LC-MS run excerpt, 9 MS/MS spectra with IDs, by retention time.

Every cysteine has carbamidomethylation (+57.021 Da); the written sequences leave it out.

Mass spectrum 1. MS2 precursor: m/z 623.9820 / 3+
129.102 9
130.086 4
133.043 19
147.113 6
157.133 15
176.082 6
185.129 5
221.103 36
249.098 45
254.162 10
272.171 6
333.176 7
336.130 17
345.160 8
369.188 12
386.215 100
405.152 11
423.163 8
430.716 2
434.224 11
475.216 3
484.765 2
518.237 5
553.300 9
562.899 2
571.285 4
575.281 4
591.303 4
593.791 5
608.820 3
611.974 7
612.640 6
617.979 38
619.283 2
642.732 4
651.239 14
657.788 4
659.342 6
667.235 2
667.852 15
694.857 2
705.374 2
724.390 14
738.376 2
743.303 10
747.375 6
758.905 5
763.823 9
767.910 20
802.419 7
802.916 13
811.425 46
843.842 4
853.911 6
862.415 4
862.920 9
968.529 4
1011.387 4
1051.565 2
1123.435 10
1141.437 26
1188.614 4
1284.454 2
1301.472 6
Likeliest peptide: [Gln->pyro-Glu]-QHSSLTQHQRIHTGEK (confidence 99%)
Modifications: cyclisation to pyroglutamate on the N-terminus
Molecular formula: C78H124N28O26
Calculated mass: 1868.9242 Da
Error: +0.0 ppm
Share of listed intensity explained: 52%
Bonds covered: 11 of 15
Source protein: Zinc finger protein 397 (ZNF397, Q8NF99)
Organism: Homo sapiens
Measured neutral mass: 1868.924 Da
Ions assigned: 129.102 y1-H2O; 130.086 y1-NH3; 147.113 y1; 221.103 a2; 249.098 b2; 333.176 y3; 336.130 b3; 405.152 b4-H2O; 423.163 b4; 434.224 y4; 484.765 y8^2; 518.237 b5-H2O; 553.300 y9^2; 571.285 y5; 593.791 b10^2; 608.820 y10-NH3^2; 617.979 p-H2O^3; 619.283 b6-H2O; 659.342 y11-NH3^2; 667.852 y11^2; 724.390 y12^2; 758.905 y13-H2O^2; 767.910 y13^2; 802.419 y14-H2O^2; 802.916 y14-NH3^2; 811.425 y14^2; 853.911 b15-NH3^2; 862.415 b15^2; 968.529 y8

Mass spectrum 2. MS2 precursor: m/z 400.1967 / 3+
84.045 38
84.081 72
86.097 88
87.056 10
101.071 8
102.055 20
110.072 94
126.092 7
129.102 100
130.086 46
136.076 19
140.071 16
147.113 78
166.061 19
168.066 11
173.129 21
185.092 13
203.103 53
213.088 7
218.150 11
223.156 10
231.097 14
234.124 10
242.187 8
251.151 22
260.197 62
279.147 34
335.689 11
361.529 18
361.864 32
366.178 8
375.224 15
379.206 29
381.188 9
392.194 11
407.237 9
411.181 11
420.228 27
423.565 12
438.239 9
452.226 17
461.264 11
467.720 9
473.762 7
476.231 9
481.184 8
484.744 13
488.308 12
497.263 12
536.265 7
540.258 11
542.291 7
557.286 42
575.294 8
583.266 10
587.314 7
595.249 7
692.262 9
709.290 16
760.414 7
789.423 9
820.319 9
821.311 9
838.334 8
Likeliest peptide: TENNDHIN[Deamidated]LK (confidence 99%)
Modifications: deamidation on N8
Molecular formula: C49H79N15O20
Calculated mass: 1197.5626 Da
Error: +4.7 ppm
Share of listed intensity explained: 56%
Bonds covered: 5 of 9
Source protein: Small ubiquitin-related modifier 2 (SUMO2, P61956)
Organism: Homo sapiens
Measured neutral mass: 1197.568 Da
Ions assigned: 84.045 imm E-H2O; 84.081 imm K-NH3; 86.097 imm L/I; 87.056 imm N; 102.055 imm E; 110.072 imm H; 129.102 y1-H2O; 130.086 y1-NH3; 147.113 y1; 203.103 a2; 213.088 b2-H2O; 231.097 b2; 242.187 y2-H2O; 260.197 y2; 366.178 int(DHI); 375.224 y3; 476.231 y8-NH3^2; 484.744 y8^2; 488.308 y4; 540.258 y9-H2O^2

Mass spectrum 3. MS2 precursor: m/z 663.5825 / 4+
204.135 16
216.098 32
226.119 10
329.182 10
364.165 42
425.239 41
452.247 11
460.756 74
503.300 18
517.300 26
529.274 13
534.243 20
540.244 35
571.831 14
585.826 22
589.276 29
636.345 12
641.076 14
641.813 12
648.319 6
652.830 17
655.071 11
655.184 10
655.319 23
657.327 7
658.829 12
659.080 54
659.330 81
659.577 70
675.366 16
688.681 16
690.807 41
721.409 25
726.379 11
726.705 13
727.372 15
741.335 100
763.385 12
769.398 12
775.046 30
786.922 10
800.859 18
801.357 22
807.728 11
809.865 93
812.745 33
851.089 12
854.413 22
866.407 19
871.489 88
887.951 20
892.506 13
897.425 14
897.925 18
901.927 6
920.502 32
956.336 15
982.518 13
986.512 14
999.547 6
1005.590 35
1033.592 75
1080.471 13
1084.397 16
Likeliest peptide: TNLVRHQAIHTGSRPFSCPQCGK (confidence 99%)
Modifications: only the fixed ones
Molecular formula: C111H179N39O33S2
Calculated mass: 2650.2969 Da
Error: +1.5 ppm
Share of listed intensity explained: 68%
Bonds covered: 12 of 22
Source protein: Zinc finger protein 467 (ZNF467, Q7Z7K2)
Organism: Homo sapiens
Measured neutral mass: 2650.301 Da
Ions assigned: 204.135 y2; 216.098 b2; 226.119 int(PQ); 329.182 b3; 364.165 y3; 425.239 b7^2; 452.247 b8-NH3^2; 460.756 b8^2; 517.300 b9^2; 540.244 y14^3; 585.826 b10^2; 589.276 y5; 636.345 b11^2; 659.080 p-H2O^4; 659.330 p-NH3^4; 659.577 p-NH3^4 M+1; 690.807 y12^2; 721.409 b6; 741.335 y13^2; 763.385 b20^3; 775.046 y20^3; 800.859 y14-H2O^2; 801.357 y14-NH3^2; 809.865 y14^2; 812.745 y21^3; 866.407 y15^2; 892.506 a8; 901.927 y16^2; 920.502 b8; 1005.590 a9; 1033.592 b9; 1080.471 y9

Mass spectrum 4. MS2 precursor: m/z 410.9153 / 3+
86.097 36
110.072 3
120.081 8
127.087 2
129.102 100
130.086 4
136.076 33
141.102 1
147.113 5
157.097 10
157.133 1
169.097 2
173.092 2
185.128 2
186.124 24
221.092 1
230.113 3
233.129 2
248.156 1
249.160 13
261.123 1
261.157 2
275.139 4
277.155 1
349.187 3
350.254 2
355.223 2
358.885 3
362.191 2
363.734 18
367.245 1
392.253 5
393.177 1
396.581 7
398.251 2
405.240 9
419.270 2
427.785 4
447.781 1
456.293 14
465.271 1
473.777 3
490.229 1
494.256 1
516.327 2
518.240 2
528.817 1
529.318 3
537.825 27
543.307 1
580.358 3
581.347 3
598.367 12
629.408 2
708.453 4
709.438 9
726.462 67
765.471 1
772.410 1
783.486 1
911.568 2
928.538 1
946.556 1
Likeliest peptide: [Carbamyl]-LYGKPIRVNK (confidence 99%)
Modifications: carbamylation on the N-terminus
Molecular formula: C56H95N17O14
Calculated mass: 1229.7244 Da
Error: -0.3 ppm
Share of listed intensity explained: 78%
Bonds covered: 8 of 9
Source protein: Splicing factor 3B subunit 4 (SF3B4, Q15427)
Organism: Homo sapiens
Measured neutral mass: 1229.724 Da
Ions assigned: 86.097 imm L/I; 129.102 a1; 130.086 y1-NH3; 136.076 imm Y; 147.113 y1; 157.097 b1; 186.124 int(GK); 221.092 int(YG); 261.157 y2; 349.187 a3; 355.223 y6-NH3^2; 358.885 y9^3; 363.734 y6^2; 367.245 int(PIR); 405.240 p-NH3^3; 419.270 y7-NH3^2; 427.785 y7^2; 447.781 y8-NH3^2; 456.293 y8^2; 516.327 y4; 537.825 y9^2; 580.358 int(PIRVN); 629.408 y5; 709.438 y6-NH3; 726.462 y6

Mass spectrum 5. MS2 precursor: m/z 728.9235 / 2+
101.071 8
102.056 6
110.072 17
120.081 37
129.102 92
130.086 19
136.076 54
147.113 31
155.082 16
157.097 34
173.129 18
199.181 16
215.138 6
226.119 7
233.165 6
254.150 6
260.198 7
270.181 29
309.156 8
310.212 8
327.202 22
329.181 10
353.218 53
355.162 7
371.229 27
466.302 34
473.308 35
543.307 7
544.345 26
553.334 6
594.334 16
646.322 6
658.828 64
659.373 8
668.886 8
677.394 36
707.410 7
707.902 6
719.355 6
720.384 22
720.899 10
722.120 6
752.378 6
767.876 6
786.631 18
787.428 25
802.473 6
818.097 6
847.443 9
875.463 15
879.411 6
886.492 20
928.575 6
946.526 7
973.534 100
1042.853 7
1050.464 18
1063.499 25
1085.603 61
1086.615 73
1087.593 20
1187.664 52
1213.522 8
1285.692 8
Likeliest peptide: [Carbamyl]-LITLSVQDAPTKK (confidence 99%)
Modifications: carbamylation on the N-terminus
Molecular formula: C64H113N17O21
Calculated mass: 1455.8297 Da
Error: +1.9 ppm
Share of listed intensity explained: 53%
Bonds covered: 10 of 12
Source protein: Microprocessor complex subunit DGCR8 (DGCR8, Q8WYQ5)
Organism: Homo sapiens
Measured neutral mass: 1455.832 Da
Ions assigned: 101.071 imm Q; 129.102 a1; 130.086 y1-NH3; 147.113 y1; 157.097 b1; 215.138 int(IT); 270.181 b2; 327.202 int(PTK); 353.218 b3-H2O; 371.229 b3; 466.302 b4-H2O; 473.308 y4; 544.345 y5; 553.334 b5-H2O; 594.334 y11^2; 659.373 y6; 787.428 y7; 886.492 y8; 973.534 y9; 1086.615 y10; 1187.664 y11

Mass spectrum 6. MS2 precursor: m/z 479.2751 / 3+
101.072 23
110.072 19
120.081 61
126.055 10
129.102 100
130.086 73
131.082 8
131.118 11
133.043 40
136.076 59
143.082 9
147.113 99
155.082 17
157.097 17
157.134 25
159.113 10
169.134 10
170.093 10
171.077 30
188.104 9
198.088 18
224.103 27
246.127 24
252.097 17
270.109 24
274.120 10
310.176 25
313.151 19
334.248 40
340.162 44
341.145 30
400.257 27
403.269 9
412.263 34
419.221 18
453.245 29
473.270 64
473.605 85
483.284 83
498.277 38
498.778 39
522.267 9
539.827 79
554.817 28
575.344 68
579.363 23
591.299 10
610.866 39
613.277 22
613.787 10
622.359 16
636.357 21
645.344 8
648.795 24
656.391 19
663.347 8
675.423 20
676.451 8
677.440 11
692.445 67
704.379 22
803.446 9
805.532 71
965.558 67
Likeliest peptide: QSAALCLLRLYK (confidence 99%)
Modifications: only the fixed ones
Molecular formula: C64H110N18O17S
Calculated mass: 1434.8017 Da
Error: +1.2 ppm
Share of listed intensity explained: 72%
Bonds covered: 9 of 11
Source protein: AP-2 complex subunit alpha-1 (AP2A1, O95782)
Organism: Homo sapiens
Measured neutral mass: 1434.803 Da
Ions assigned: 101.072 a1; 129.102 y1-H2O; 130.086 y1-NH3; 133.043 imm C(cam); 136.076 imm Y; 143.082 int(AA); 147.113 y1; 188.104 a2; 198.088 b2-H2O; 246.127 int(LC-CO); 270.109 b3-NH3; 274.120 int(LC); 310.176 y2; 340.162 b4-H2O; 341.145 b4-NH3; 403.269 y6^2; 453.245 b5-H2O; 473.270 p-H2O^3; 473.605 p-NH3^3; 483.284 y7^2; 498.277 b9-H2O^2; 498.778 b9-H2O^2 M+1; 539.827 y8^2; 554.817 b10-H2O^2; 575.344 y9^2; 579.363 y4; 610.866 y10^2; 613.277 b6-H2O; 636.357 b11-H2O^2; 675.423 y5-NH3; 692.445 y5; 805.532 y6; 965.558 y7

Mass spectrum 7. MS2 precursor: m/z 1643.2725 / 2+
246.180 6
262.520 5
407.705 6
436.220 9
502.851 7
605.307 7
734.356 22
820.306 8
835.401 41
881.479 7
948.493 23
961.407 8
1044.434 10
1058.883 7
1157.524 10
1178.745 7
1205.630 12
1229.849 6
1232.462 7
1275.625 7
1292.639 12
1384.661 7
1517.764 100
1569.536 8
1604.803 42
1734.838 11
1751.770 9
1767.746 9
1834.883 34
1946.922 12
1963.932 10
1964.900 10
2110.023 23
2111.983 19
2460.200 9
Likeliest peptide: ELAGTMDGEGTLFQTESPQSGSILTEETEVK picked at isotope +1 (confidence 90%)
Modifications: none
Molecular formula: C138H222N34O56S
Calculated mass: 3283.5290 Da
Share of listed intensity explained: 69%
Bonds covered: 12 of 30
Source protein: Pre-B-cell leukemia transcription factor-interacting protein 1 (PBXIP1, Q96AQ6)
Organism: Homo sapiens
Measured neutral mass: 3284.530 Da (M+1 peak)
Ions assigned: 246.180 y2; 605.307 y5; 734.356 y6; 835.401 y7; 948.493 y8; 961.407 b10; 1044.434 b11-H2O; 1157.524 b12-H2O; 1205.630 y11; 1275.625 y12-NH3; 1292.639 y12; 1517.764 y14; 1604.803 y15; 1767.746 b17; 1834.883 y17; 2110.023 y19

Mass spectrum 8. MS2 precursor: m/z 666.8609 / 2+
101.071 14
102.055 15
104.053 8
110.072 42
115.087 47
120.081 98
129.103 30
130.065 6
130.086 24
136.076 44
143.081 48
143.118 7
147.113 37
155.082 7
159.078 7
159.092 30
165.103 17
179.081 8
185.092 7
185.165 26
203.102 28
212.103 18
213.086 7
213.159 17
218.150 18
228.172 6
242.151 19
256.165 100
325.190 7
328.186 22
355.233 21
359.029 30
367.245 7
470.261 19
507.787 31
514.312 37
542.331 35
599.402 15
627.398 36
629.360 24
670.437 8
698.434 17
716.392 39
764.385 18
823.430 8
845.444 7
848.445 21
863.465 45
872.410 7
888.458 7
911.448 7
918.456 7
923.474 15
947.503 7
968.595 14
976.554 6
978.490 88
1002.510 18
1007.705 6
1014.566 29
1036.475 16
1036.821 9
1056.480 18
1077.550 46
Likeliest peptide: [Carbamyl]-VIVDFSSPNIAK (confidence 99%)
Modifications: carbamylation on the N-terminus
Molecular formula: C60H97N15O19
Calculated mass: 1331.7085 Da
Error: -1.0 ppm
Share of listed intensity explained: 56%
Bonds covered: 9 of 11
Source protein: Arginine--tRNA ligase, cytoplasmic (RARS1, P54136)
Organism: Homo sapiens
Measured neutral mass: 1331.707 Da
Ions assigned: 115.087 a1; 120.081 imm F; 129.103 y1-H2O; 130.086 y1-NH3; 143.081 b1; 147.113 y1; 185.092 int(SP); 185.165 int(IV-CO); 212.103 int(PN); 213.159 int(IV); 218.150 y2; 228.172 a2; 256.165 b2; 328.186 int(IVD); 355.233 b3; 470.261 b4; 542.331 y5; 629.360 y6; 716.392 y7; 845.444 y8-H2O; 863.465 y8; 978.490 y9; 1077.550 y10

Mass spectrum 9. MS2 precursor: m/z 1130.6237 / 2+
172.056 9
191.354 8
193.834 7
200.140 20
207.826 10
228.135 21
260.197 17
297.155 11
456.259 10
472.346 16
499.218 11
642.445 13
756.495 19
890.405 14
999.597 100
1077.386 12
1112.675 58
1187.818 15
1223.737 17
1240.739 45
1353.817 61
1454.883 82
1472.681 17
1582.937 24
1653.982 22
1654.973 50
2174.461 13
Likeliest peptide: NLSEYAQTLQLGWNGLLVLK (confidence 99%)
Modifications: none
Molecular formula: C104H166N26O30
Calculated mass: 2259.2263 Da
Error: +2.9 ppm
Share of listed intensity explained: 77%
Bonds covered: 12 of 19
Source protein: Putative RNA-binding protein 15B (RBM15B, Q8NDT2)
Organism: Homo sapiens
Measured neutral mass: 2259.233 Da
Ions assigned: 200.140 a2; 228.135 b2; 260.197 y2; 297.155 b3-H2O; 472.346 y4; 642.445 y6; 756.495 y7; 890.405 b8-NH3; 999.597 y9; 1112.675 y10; 1223.737 y11-NH3; 1240.739 y11; 1353.817 y12; 1454.883 y13; 1582.937 y14; 1653.982 y15

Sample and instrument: The sample originates from Homo sapiens. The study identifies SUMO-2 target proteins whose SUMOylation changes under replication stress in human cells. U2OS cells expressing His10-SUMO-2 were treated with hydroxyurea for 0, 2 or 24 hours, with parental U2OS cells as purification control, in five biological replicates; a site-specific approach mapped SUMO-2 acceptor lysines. The peptides result from digestion with trypsin. Which fragmentation method? HCD.